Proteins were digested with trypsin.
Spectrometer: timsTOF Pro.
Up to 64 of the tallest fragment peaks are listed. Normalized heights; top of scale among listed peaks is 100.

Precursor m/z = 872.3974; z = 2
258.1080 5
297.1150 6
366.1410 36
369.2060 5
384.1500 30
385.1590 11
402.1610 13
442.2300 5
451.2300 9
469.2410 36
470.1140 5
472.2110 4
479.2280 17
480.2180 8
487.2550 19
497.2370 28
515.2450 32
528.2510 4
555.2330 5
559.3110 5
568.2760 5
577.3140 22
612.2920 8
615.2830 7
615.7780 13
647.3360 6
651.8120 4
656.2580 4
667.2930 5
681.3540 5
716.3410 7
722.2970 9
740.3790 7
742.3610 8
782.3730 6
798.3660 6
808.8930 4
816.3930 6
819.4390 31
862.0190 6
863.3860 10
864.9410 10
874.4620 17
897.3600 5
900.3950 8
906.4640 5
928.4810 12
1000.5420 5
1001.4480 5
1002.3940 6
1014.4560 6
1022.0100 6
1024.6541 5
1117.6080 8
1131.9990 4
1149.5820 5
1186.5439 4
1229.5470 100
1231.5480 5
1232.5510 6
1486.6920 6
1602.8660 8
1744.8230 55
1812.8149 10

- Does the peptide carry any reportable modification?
  Yes, it is modified: carbamidomethylation on C9.

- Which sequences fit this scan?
  EQGSIPMTC(+57.02)YPFWK
Est. probability: 99%

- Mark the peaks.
  y4 = 577.3140, y5 = 740.3790, y6 = 900.3950, y7 = 1001.4480, y9 = 1229.5470, y9++ = 615.2830, y12 = 1486.6920, b2 = 258.1080, b4 = 402.1610, b5 = 515.2450, b6 = 612.2920, b3-H2O = 297.1150, b4-H2O = 384.1500, b5-H2O = 497.2370, precursor-H2O++ = 863.3860

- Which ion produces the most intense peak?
  m/z 1229.5470 is labelled y9, which refers to the last 9 residues (PMTCYPFWK), charge 1+.

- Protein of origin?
  Lycopene beta-cyclase (SAMN05444388_108104, A0A1M5RD12), residues 252 to 265.

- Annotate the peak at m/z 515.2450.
  The peak at m/z 515.2450 is the ion b5, which here means the first 5 residues (EQGSI), charge 1+.